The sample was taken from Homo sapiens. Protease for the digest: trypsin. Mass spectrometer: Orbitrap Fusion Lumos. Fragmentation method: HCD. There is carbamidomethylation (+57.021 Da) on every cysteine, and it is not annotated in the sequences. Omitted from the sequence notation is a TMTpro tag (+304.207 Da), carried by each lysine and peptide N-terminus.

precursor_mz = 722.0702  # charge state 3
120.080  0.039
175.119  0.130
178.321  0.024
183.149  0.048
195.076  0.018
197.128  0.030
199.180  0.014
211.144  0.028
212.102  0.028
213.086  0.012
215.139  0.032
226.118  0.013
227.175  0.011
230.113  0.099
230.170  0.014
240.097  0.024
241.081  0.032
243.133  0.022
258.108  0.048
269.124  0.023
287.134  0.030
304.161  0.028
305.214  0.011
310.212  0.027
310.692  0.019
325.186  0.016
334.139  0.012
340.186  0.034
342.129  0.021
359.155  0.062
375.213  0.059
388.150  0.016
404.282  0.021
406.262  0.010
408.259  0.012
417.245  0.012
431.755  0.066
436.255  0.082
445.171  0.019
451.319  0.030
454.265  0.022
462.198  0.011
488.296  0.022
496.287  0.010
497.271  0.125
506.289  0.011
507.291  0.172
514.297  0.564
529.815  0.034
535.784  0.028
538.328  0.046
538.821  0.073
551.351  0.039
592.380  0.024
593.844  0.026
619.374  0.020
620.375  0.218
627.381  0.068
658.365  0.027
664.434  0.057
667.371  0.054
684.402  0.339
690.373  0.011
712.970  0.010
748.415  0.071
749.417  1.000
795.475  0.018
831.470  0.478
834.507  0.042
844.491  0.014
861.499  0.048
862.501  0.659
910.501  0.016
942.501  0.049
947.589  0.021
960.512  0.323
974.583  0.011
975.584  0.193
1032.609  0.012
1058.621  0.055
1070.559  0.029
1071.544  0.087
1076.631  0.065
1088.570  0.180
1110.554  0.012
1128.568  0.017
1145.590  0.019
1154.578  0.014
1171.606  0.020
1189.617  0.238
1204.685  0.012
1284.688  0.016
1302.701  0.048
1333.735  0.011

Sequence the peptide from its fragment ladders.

Precursor (3+) at m/z 722.0702: neutral mass 2163.189 Da.

y series | from C-terminus | start H2O + H+ (19.018):
y1 175.119: +156.101 = R
y2 304.161: +129.042 = E
y3 417.245: +113.084 = L/I
y4 514.297: +97.052 = P
y5 627.381: +113.084 = L/I
y6 684.402: +57.021 = G
y7 831.470: +147.068 = F
y8 960.512: +129.042 = E
y9 1088.570: +128.058 = Q
y10 1189.617: +101.047 = T
y11 1302.701: +113.084 = L/I
Taking the last y ion from MH+ leaves 861.50 = unidentified residues

b-ion series, N-terminus onward, starting at 1.007 (a proton):
b1 436.255: +435.248 = M with the terminal +304.21
b2 507.291: +71.036 = A
b3 620.375: +113.084 = L/I
b4 749.417: +129.042 = E
b5 862.501: +113.084 = L/I
b6 975.584: +113.083 = L/I
b7 1076.631: +101.047 = T
b8 1204.685: +128.054 = Q
b9 1333.735: +129.050 = E

Match = MALELLTQEFGIPIER, mass (calc.) = 2163.193 Da. Caveat: nothing in these steps tells L from I.

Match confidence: confident, 99%
Fragment ions:
m/z 175.119: y1
m/z 304.161: y2
m/z 417.245: y3
m/z 514.297: y4
m/z 627.381: y5
m/z 684.402: y6
m/z 831.470: y7
m/z 960.512: y8
m/z 1088.570: y9
m/z 1189.617: y10
m/z 1302.701: y11
m/z 436.255: b1
m/z 507.291: b2
m/z 620.375: b3
m/z 749.417: b4
m/z 862.501: b5
m/z 975.584: b6
m/z 1076.631: b7
m/z 1204.685: b8
m/z 1333.735: b9
m/z 287.134: y2-NH3
m/z 496.287: y4-H2O
m/z 497.271: y4-NH3
m/z 667.371: y6-NH3
m/z 942.501: y8-H2O
m/z 1070.559: y9-H2O
m/z 1071.544: y9-NH3
m/z 535.784: y9-H2O(2+)
m/z 1171.606: y10-H2O
m/z 1284.688: y11-H2O
m/z 844.491: b5-H2O
m/z 1058.621: b7-H2O
m/z 408.259: a1
m/z 592.380: a3
m/z 834.507: a5
m/z 947.589: a6
m/z 183.149: internal IP-CO
m/z 197.128: internal LT-H2O
m/z 199.180: internal LL-CO
m/z 211.144: internal IP
m/z 212.102: internal TQ-H2O
m/z 215.139: internal LT
m/z 227.175: internal LL
m/z 230.113: internal TQ
m/z 240.097: internal QE-H2O
m/z 243.133: internal LE
m/z 258.108: internal QE
m/z 334.139: internal EFG
m/z 340.186: internal PIE
m/z 359.155: internal TQE
m/z 462.198: internal QEFG
m/z 120.080: F immonium
m/z 305.214: whole tag